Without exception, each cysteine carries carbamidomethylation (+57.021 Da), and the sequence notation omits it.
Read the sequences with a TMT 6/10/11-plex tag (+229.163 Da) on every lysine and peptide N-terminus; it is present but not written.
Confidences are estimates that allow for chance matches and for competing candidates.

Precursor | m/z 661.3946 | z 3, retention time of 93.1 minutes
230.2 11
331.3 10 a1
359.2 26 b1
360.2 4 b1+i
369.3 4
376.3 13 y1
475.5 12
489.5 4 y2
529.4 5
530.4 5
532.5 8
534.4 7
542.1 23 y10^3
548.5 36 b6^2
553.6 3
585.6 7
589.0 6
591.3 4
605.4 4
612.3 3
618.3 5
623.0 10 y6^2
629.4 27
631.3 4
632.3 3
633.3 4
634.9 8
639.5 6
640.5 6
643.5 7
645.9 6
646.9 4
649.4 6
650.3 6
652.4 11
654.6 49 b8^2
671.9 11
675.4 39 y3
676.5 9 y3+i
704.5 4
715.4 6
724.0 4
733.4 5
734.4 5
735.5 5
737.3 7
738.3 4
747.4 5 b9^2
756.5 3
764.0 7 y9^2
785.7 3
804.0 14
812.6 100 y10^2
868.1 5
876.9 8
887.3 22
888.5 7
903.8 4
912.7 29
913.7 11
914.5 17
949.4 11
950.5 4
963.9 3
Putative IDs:
- EPPNAKPDWLK - 0.99
Formula: C84[13C]12H151N18[15N]3O23 | Precursor mass error: +0.7 ppm | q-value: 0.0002 | Neutral mass: 1981.162 Da

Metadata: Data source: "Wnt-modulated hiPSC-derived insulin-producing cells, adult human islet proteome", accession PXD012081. The analysed material came from Homo sapiens. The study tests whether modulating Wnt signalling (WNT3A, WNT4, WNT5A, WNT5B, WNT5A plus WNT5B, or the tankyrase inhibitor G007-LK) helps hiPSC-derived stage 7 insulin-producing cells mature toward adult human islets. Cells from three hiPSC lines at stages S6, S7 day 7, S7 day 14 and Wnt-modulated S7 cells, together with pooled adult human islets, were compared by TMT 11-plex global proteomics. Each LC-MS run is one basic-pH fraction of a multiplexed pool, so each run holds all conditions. Recorded for this sample: run type: fraction series; material: hiPSC-derived pancreatic endocrine cells and adult pancreatic islets (mixed in TMT pool); extract: basic pH reversed-phase peptide fraction. Enzyme: trypsin. Mass spectrometer Orbitrap Fusion, fragmentation CID. Fragment tolerance: 0.5 m/z.